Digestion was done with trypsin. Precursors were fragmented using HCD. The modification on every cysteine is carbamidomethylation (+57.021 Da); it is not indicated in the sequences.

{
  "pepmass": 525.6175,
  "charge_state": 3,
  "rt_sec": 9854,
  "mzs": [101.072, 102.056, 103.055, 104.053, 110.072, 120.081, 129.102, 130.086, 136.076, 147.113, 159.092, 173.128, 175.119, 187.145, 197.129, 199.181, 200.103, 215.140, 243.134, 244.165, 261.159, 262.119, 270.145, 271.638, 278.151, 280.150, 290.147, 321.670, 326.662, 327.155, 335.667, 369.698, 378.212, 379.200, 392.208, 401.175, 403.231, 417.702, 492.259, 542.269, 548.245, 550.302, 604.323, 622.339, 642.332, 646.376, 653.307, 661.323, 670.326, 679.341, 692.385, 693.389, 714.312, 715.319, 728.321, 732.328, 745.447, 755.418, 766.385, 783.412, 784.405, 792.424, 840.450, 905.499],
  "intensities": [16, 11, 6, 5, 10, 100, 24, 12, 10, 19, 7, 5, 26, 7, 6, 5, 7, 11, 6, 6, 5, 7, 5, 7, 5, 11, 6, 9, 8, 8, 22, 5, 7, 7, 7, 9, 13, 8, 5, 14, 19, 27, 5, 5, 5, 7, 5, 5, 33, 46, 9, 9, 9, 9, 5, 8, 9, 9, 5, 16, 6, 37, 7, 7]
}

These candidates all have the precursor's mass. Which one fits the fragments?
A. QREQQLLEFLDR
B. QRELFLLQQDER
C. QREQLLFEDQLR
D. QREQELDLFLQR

A: QREQQLLEFLDR. Totals of matched b and y ions: 12 for A, 1 for B, 3 for C and 4 for D.

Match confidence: 0.99
Ions assigned: 101.07 a1+, 102.06 E immonium, 120.08 F immonium, 175.12 y1+, 215.14 int(LE-CO), 243.13 int(LE), 261.16 int(FL), 271.64 b4++, 290.15 y2+, 326.66 b5-H2O++, 327.16 b5-NH3++, 335.67 b5++, 392.21 b6++, 403.23 y3+, 542.27 b4+, 550.30 y4+, 642.33 a5+, 653.31 b5-NH3+, 670.33 b5+, 679.34 y5+, 755.42 a6+, 766.39 b6-NH3+, 783.41 b6+, 792.42 y6+